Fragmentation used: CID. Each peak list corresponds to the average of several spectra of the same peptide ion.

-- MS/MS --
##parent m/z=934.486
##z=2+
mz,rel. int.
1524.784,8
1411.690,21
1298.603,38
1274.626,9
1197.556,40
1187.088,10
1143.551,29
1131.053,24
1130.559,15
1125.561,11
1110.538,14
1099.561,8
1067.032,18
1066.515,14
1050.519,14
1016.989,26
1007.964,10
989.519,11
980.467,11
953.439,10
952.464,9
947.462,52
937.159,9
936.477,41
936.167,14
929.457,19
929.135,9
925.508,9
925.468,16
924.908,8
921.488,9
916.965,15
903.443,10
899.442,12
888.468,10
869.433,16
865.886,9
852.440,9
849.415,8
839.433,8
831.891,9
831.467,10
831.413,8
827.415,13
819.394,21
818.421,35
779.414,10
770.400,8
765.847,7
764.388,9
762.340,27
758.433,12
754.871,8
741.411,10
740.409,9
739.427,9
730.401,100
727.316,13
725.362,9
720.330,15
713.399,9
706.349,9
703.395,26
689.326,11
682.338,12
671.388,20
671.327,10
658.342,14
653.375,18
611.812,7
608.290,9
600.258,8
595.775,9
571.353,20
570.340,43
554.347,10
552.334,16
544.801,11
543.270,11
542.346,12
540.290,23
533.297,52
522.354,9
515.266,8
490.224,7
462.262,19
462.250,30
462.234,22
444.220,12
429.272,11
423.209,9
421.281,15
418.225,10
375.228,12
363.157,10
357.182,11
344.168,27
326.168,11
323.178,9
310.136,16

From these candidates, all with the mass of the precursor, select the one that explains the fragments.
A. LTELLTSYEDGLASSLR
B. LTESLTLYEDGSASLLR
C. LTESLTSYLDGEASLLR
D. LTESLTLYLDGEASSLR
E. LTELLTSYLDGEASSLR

Answer: A
The number of matched b and y ions is 18 for A, 9 for B, 2 for C, 9 for D and 15 for E.

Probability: 0.99
Fragment annotation: 375.228 [y3]; 462.262 [y4]; 533.297 [y5]; 703.395 [y7]; 818.421 [y8]; 947.462 [y9]; 1110.538 [y10]; 1197.556 [y11]; 1298.603 [y12]; 1411.690 [y13]; 706.349 [y13^2]; 1524.784 [y14]; 827.415 [y15^2]; 344.168 [b3]; 570.340 [b5]; 671.388 [b6]; 758.433 [b7]; 921.488 [b8]; 1050.519 [b9]; 929.457 [y9-H2O]; 869.433 [y16-NH3^2]; 326.168 [b3-H2O]; 552.334 [b5-H2O]; 653.375 [b6-H2O]; 740.409 [b7-H2O]; 542.346 [a5]; 925.468 [parent-H2O^2]; 571.353 [b5 isotope]